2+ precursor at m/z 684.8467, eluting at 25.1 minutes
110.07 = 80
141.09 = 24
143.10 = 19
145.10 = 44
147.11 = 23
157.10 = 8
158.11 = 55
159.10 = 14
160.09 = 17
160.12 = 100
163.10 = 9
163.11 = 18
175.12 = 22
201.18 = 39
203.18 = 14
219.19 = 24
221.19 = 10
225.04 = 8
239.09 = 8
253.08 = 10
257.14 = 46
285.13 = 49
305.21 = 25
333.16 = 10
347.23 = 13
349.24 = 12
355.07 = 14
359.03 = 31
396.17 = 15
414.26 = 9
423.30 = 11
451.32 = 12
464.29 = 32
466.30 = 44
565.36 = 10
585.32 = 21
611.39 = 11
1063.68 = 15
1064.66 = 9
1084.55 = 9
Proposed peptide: HFENEFNK[iTRAQ8plex]
Posterior probability: 0.50
Measured neutral mass: 1367.679 Da
Peak identities:
110.07 = 80 immonium H
141.09 = 24 none
143.10 = 19 none
145.10 = 44 none
147.11 = 23 none
157.10 = 8 none
158.11 = 55 none
159.10 = 14 none
160.09 = 17 none
160.12 = 100 none
163.10 = 9 none
163.11 = 18 none
175.12 = 22 none
201.18 = 39 none
203.18 = 14 none
219.19 = 24 none
221.19 = 10 none
225.04 = 8 none
239.09 = 8 none
253.08 = 10 none
257.14 = 46 a2
285.13 = 49 b2
305.21 = 25 none
333.16 = 10 none
347.23 = 13 none
349.24 = 12 none
355.07 = 14 none
359.03 = 31 none
396.17 = 15 b3-H2O
414.26 = 9 none
423.30 = 11 none
451.32 = 12 y1
464.29 = 32 none
466.30 = 44 none
565.36 = 10 y2
585.32 = 21 none
611.39 = 11 none
1063.68 = 15 none
1064.66 = 9 none
1084.55 = 9 y6

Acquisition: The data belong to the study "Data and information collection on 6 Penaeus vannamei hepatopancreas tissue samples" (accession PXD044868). Species sampled: Penaeus vannamei. Experimental condition: material: hepatopancreas; treatment: white spot syndrome virus infection; time: 12 h post infection. Protease: trypsin. The instrument in this experiment was Q Exactive HF.